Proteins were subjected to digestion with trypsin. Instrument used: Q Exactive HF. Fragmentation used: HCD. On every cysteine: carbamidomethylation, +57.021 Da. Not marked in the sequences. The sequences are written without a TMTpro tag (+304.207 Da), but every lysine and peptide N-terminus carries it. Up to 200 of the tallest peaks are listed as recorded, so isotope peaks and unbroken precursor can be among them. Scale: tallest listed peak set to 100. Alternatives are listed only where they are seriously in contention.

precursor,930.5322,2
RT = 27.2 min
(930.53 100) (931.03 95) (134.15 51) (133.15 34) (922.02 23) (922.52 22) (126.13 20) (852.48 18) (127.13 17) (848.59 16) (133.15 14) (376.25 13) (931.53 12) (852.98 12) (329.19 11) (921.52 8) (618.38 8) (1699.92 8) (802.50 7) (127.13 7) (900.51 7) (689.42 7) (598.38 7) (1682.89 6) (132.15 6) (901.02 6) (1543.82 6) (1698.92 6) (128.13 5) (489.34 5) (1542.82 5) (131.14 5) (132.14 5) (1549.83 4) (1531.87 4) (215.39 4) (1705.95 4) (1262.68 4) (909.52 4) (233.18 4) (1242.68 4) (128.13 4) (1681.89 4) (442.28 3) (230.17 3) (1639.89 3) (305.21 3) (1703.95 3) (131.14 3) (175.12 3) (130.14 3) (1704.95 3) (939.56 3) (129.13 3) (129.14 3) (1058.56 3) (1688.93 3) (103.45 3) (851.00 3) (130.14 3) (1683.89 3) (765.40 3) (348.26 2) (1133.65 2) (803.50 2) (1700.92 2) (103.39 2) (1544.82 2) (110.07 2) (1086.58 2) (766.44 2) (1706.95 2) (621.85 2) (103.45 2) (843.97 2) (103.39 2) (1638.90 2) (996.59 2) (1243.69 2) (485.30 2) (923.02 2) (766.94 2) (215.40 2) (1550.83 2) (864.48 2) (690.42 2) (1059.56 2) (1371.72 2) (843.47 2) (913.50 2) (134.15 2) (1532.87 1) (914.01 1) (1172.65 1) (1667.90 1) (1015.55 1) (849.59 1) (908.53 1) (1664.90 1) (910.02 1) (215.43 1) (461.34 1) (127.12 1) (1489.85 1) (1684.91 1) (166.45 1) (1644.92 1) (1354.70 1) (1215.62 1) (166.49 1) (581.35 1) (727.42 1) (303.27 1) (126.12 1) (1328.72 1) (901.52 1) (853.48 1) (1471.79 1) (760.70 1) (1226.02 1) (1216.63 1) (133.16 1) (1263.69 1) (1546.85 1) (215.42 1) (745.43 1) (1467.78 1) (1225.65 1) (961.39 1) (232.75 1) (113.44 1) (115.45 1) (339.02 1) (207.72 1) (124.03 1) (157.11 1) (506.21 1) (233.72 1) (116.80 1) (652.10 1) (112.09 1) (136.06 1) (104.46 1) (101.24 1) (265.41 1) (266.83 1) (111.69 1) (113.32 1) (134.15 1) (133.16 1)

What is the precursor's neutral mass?
1859.050 Da = 2 × (m/z − 1.00728).

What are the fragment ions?
175.12  y1
329.19  y3
485.30  y4
598.38  y5
727.42  y6
864.48  y7
1058.56  y9
1242.68  y11
621.85  y11++
1371.72  y12
376.25  b1
489.34  b2
618.38  b3
689.42  b4
802.50  b5
939.56  b6
996.59  b7
1133.65  b8
1262.68  b9
1531.87  b11
766.44  b11++
843.47  b13++
157.11  y1-H2O
581.35  y5-NH3
1225.65  y11-NH3
1354.70  y12-NH3
1467.78  y13-NH3
348.26  a1
461.34  a2
922.02  parent-NH3++
930.53  parent++
110.07  immonium H
112.09  immonium R-NH3
305.21  intact tag
126.12  reporter
126.13  reporter
127.12  reporter
127.13  reporter
127.13  reporter
128.13  reporter
128.13  reporter
129.13  reporter
129.14  reporter
130.14  reporter
130.14  reporter
131.14  reporter
131.14  reporter
132.14  reporter
132.15  reporter
133.15  reporter
133.15  reporter
133.16  reporter
133.16  reporter
134.15  reporter
134.15  reporter
134.15  reporter
690.42  b4 isotope
766.94  b11++ isotope
803.50  b5 isotope
843.97  b13++ isotope
922.52  parent-NH3++ isotope
923.02  parent-NH3++ 2nd isotope
931.03  parent++ isotope
931.53  parent++ 2nd isotope
1059.56  y9 isotope
1243.69  y11 isotope
1263.69  b9 isotope
1532.87  b11 isotope

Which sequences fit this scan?
  AIEALHGHELRPGR (99%)

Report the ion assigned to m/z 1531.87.
The peak at m/z 1531.87 comes from b11, that is, the first 11 residues (AIEALHGHELR), charge 1+.

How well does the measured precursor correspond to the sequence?
Theoretical m/z 930.5298; mass error +2.6 ppm.

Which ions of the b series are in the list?
b1, b2, b3, b4, b5, b6, b7, b8, b9, b11 and b13.